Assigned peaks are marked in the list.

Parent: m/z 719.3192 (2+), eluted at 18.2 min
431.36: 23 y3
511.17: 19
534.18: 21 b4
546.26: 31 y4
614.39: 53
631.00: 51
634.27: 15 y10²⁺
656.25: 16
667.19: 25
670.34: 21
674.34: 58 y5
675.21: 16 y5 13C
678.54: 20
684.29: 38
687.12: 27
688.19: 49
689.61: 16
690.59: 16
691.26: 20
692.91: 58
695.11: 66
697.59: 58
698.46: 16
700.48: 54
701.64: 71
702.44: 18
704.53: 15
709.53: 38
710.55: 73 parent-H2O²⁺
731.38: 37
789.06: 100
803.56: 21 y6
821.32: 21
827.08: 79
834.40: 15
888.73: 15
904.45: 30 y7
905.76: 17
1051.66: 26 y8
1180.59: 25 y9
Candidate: (cam)-LSEM(ox)TEQDQQR [85%]
Chemical formula: C55H92N18O25S
Calculated monoisotopic mass: 1436.6202 Da
Precursor error: +2.6 ppm
Protein: Creatine kinase S-type, mitochondrial (Ckmt2, Q6P8J7)
Residues: 210-220
Species: Mus musculus
Residues the ladder does not order: Q9-R11

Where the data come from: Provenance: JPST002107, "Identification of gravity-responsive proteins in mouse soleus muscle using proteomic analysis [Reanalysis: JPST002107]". The biological source of the sample is Mus musculus. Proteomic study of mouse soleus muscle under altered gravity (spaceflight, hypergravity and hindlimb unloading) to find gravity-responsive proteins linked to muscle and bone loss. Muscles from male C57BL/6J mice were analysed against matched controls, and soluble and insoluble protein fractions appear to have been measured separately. The proteins were cleaved with trypsin. Which instrument and fragmentation? LTQ Orbitrap Elite and CID. Fragment masses are of low resolution, good to about 0.5 m/z.